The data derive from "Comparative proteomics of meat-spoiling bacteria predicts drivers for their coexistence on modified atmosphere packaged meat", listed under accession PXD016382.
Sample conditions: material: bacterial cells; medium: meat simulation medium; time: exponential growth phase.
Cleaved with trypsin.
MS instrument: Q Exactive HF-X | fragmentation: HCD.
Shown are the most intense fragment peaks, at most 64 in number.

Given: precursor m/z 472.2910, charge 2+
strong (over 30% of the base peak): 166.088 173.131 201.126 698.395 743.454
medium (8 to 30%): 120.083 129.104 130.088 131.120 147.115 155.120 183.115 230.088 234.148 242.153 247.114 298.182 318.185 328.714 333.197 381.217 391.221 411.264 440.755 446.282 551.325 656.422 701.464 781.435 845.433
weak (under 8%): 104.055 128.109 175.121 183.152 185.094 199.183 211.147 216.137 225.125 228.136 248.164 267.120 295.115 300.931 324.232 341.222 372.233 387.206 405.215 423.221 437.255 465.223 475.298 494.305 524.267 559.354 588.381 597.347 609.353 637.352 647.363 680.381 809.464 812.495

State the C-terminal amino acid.
The residue is lysine (K).

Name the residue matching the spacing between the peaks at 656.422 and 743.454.
The separation is 87.032, consistent with serine (S) at residue mass 87.032.

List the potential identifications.
* SISPILWK [near certain]

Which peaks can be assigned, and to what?
- 147.115: y1+
- 333.197: y2+
- 446.282: y3+
- 656.422: y5+
- 328.714: y5++
- 743.454: y6+
- 372.233: y6++
- 201.126: b2+
- 129.104: y1-H2O+
- 130.088: y1-NH3+
- 183.115: b2-H2O+
- 173.131: a2+
- 298.182: internal ISP
- 324.232: internal PIL
- 411.264: internal ISPI